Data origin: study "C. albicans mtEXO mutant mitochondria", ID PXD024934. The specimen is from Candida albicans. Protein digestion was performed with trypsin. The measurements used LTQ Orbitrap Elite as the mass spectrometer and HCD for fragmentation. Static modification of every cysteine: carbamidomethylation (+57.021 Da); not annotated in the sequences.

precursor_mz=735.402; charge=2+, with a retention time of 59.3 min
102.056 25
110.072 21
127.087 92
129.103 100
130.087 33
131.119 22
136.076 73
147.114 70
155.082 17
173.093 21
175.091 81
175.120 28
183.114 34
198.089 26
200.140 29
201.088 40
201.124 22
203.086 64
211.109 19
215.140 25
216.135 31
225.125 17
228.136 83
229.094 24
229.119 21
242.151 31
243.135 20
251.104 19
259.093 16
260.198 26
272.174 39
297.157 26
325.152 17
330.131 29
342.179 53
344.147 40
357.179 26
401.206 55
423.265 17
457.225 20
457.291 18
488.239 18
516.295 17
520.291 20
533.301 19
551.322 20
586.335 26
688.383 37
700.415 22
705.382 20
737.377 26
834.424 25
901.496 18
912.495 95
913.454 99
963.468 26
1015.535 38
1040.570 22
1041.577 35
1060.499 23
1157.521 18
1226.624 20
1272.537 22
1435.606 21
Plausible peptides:
* LNNLNNVHQYLK 0.99
Modifications: none
Monoisotopic mass: 1468.7787 Da
Explained intensity: 30%
Precursor neutral mass: 1468.789 Da
Order not shown by the fragments: L1-N2, N6-V7
Peak assignments: 129.103 y1-H2O, 228.136 b2, 136.076 immonium Y, 147.114 y1, 342.179 b3, 1015.535 y8, 688.383 y5, 130.087 y1-NH3, 200.140 a2, 260.198 y2, 110.072 immonium H, 551.322 y4, 211.109 b2-NH3, 901.496 y7, 423.265 y3, 325.152 b3-NH3